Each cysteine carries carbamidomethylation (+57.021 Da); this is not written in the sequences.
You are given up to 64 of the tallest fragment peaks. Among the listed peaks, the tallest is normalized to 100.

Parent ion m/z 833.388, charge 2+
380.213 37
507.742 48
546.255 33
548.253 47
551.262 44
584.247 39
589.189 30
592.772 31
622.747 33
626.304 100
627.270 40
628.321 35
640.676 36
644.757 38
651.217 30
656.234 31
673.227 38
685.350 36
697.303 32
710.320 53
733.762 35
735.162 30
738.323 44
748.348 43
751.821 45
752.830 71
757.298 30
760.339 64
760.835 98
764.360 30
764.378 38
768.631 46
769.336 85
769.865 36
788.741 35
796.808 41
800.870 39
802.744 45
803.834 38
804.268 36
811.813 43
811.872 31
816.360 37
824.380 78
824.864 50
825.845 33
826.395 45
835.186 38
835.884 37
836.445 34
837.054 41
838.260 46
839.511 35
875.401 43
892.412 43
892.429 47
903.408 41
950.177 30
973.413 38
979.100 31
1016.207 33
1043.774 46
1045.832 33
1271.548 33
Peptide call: KGETMDLQHGSSFTK
ID confidence: low
Close rivals: n/a
Observed mass: 1664.761 Da
Fragment matches:
380.213 37 ?
507.742 48 ?
546.255 33 ?
548.253 47 ?
551.262 44 y10-18^2+
584.247 39 b11-17^2+
589.189 30 ?
592.772 31 ?
622.747 33 ?
626.304 100 y6
627.270 40 b12-18^2+
628.321 35 ?
640.676 36 ?
644.757 38 ?
651.217 30 ?
656.234 31 ?
673.227 38 ?
685.350 36 ?
697.303 32 ?
710.320 53 ?
733.762 35 ?
735.162 30 ?
738.323 44 ?
748.348 43 ?
751.821 45 b14-17^2+
752.830 71 ?
757.298 30 ?
760.339 64 b14^2+
760.835 98 y14-17^2+
764.360 30 ?
764.378 38 ?
768.631 46 ?
769.336 85 y14^2+
769.865 36 ?
788.741 35 ?
796.808 41 ?
800.870 39 ?
802.744 45 ?
803.834 38 ?
804.268 36 ?
811.813 43 ?
811.872 31 ?
816.360 37 ?
824.380 78 precursor-18^2+
824.864 50 precursor-17^2+
825.845 33 ?
826.395 45 ?
835.186 38 ?
835.884 37 ?
836.445 34 ?
837.054 41 ?
838.260 46 ?
839.511 35 ?
875.401 43 ?
892.412 43 ?
892.429 47 ?
903.408 41 b8
950.177 30 ?
973.413 38 ?
979.100 31 ?
1016.207 33 ?
1043.774 46 ?
1045.832 33 ?
1271.548 33 b12

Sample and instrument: Sample conditions: organism: Macaca fascicularis; material: sperm. Cleavage enzyme: trypsin. Instrument of acquisition: timsTOF Pro.